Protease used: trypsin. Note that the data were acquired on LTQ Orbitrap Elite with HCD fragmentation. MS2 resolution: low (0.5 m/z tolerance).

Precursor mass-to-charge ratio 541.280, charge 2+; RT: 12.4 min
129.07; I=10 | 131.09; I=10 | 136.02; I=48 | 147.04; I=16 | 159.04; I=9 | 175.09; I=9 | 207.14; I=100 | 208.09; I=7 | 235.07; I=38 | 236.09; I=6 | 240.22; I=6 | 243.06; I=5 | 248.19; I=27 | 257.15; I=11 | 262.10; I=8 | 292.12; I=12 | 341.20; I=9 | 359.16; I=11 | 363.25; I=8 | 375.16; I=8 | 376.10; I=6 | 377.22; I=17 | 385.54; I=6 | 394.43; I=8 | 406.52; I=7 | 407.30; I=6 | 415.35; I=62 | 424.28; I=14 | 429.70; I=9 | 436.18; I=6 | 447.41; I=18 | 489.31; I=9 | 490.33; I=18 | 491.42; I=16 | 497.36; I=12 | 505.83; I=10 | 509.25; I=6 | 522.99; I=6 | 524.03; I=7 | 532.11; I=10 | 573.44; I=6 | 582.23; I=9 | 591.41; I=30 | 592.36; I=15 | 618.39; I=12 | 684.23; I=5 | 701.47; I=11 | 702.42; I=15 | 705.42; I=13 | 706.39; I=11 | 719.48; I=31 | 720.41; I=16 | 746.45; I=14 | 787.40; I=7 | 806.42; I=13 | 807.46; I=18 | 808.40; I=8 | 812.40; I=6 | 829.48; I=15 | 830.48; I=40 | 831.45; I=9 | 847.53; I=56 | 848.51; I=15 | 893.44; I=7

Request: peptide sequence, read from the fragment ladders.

Given a precursor m/z of 541.280 and a charge of 2+, the neutral mass equals 1080.545 Da.

y series | from C-terminus | start H2O + H+ (19.018):
y1 147.04: +128.02 = K/Q
y2 248.19: +101.15 = T
y3 377.22: +129.03 = E
y4 490.33: +113.11 = L/I
y5 591.41: +101.08 = T
y6 719.48: +128.07 = K/Q
y7 847.53: +128.05 = K/Q
Subtracting the last y ion from MH+: 234.02 = a gap (residues unknown)

b series from the N-terminal end, starting value H+ (1.007):
b ion 235.07: +234.06 = a gap (residues unknown)
b ion 363.25: +128.18 = K/Q
b ion 705.42: +342.17 = possibly R + W (order not shown)
(MH+ - H2O) less the final b ion: 358.12 = a gap (residues unknown)

What the steps support is (234.06 Da)(K/Q)(K/Q)TLET(K/Q); they leave the rest open. I and L are not distinguished.

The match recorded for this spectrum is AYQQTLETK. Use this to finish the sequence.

- AY: calculated 234.100, observed 234.06
Total: 1080.545 Da calculated, 1080.545 Da from the precursor.

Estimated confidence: 0.99
Annotated peaks:
- 129.07: y1-H2O
- 136.02: imm(Y)
- 147.04: y1
- 207.14: a2
- 235.07: b2
- 248.19: y2
- 363.25: b3
- 377.22: y3
- 415.35: y7-H2O++
- 424.28: y7++
- 490.33: y4
- 505.83: y8++
- 573.44: y5-H2O
- 591.41: y5
- 701.47: y6-H2O
- 702.42: y6-NH3
- 705.42: b6
- 719.48: y6
- 720.41: y6 isotope
- 806.42: a7
- 829.48: y7-H2O
- 830.48: y7-NH3
- 831.45: y7-NH3 isotope
- 847.53: y7
- 848.51: y7 isotope